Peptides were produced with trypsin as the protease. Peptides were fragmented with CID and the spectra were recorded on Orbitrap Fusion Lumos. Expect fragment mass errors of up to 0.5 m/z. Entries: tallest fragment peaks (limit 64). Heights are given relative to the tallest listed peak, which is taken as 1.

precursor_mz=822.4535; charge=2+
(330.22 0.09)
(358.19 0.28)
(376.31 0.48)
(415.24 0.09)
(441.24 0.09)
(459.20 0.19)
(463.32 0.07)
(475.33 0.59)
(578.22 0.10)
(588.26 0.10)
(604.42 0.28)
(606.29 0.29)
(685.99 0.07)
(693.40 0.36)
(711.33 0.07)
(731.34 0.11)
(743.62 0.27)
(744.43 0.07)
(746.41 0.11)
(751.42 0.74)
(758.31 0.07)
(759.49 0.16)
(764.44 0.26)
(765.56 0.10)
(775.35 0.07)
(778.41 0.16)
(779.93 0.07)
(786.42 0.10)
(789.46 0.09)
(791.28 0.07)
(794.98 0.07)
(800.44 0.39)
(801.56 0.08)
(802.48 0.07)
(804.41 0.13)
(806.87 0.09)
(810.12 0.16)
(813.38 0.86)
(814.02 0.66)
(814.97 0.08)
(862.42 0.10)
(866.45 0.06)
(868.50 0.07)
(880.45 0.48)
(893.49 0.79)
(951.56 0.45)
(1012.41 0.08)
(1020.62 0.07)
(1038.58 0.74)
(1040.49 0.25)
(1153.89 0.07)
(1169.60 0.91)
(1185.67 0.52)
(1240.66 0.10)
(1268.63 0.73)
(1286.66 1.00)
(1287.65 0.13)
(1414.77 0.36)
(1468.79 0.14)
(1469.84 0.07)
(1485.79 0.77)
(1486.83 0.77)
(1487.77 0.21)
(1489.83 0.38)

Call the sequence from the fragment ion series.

Neutral precursor mass: 1642.892 Da, from m/z 822.4535 at charge 2+.

y ions read from the C-terminal end; the starting point is water plus a proton (19.018):
y1 376.31: +357.29 = K(+229.16)
y2 475.33: +99.02 = V
y3 604.42: +129.09 = E
y4 751.42: +147.00 = F
y5 880.45: +129.03 = E
y6 951.56: +71.11 = A
y7 1038.58: +87.02 = S
y8 1185.67: +147.09 = F
y9 1286.66: +100.99 = T
Mass difference, last y ion to MH+: 357.24 = Q with the terminal +229.16

The b series is read from the N-terminus and starts from a proton (1.007):
b1 358.19: +357.18 = Q with the terminal +229.16
b2 459.20: +101.01 = T
b3 606.29: +147.09 = F
b4 693.40: +87.11 = S
b5 764.44: +71.04 = A
b6 893.49: +129.05 = E
b7 1040.49: +147.00 = F
b8 1169.60: +129.11 = E
b9 1268.63: +99.03 = V
How far from the last b ion to MH+ minus water? 357.26 = K(+229.16)

This spectrum was matched to (tmt)-QTFSAEFEVK(tmt), which has a computed mass of 1642.897 Da.

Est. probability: 99%
Identified fragments: a1 330.22; b1 358.19; y1 376.31; b2-H2O 441.24; b2 459.20; y2 475.33; a3 578.22; b3-H2O 588.26; y3 604.42; b3 606.29; b4 693.40; b5-H2O 746.41; y4 751.42; b5 764.44; b5+i 765.56; p-H2O^2 813.38; y5-H2O 862.42; y5 880.45; b6 893.49; y6 951.56; y7-H2O 1020.62; y7 1038.58; b7 1040.49; b8 1169.60; y8 1185.67; a9 1240.66; b9 1268.63; y9 1286.66; y9+i 1287.65